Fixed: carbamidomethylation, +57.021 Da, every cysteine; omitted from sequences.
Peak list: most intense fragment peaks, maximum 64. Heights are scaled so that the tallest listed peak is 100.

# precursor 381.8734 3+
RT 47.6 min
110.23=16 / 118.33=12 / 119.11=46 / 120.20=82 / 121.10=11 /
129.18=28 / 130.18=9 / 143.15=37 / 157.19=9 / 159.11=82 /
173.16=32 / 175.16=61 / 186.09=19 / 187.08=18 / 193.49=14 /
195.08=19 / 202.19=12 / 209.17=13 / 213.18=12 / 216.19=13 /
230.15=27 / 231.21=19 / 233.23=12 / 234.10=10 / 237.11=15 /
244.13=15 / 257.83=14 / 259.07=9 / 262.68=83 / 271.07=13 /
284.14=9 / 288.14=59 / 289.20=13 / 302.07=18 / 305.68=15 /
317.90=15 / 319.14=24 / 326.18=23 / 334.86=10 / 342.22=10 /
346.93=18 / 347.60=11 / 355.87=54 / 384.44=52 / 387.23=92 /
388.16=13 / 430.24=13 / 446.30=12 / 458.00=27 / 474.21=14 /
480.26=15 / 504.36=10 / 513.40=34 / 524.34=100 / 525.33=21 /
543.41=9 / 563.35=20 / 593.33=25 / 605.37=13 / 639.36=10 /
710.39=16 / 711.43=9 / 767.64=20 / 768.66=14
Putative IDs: {"TQFGWHVLR": 0.99}
Modified residues: none
Formula: C54H78N16O12
Error: -0.1 ppm
Intensity explained: 50%
Bonds covered: 7 of 8
Residues the ladder does not order: T1-Q2
Peak assignments: 524.34 [y4] | 387.23 [y3] | 262.68 [y4++] | 120.20 [imm(F)] | 159.11 [imm(W)] | 175.16 [y1] | 288.14 [y2] | 355.87 [y5++] | 384.44 [y6++] | 230.15 [b2] | 458.00 [y7++] | 525.33 [y4 iso1] | 710.39 [y5] | 110.23 [imm(H)] | 388.16 [y3 iso1] | 711.43 [y5 iso1]

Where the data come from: Material from Methylorubrum extorquens PA1 was analysed. Cleavage enzyme: trypsin. Precursors were fragmented using HCD; instrument: Orbitrap Fusion. Expect fragment mass errors of up to 0.5 m/z.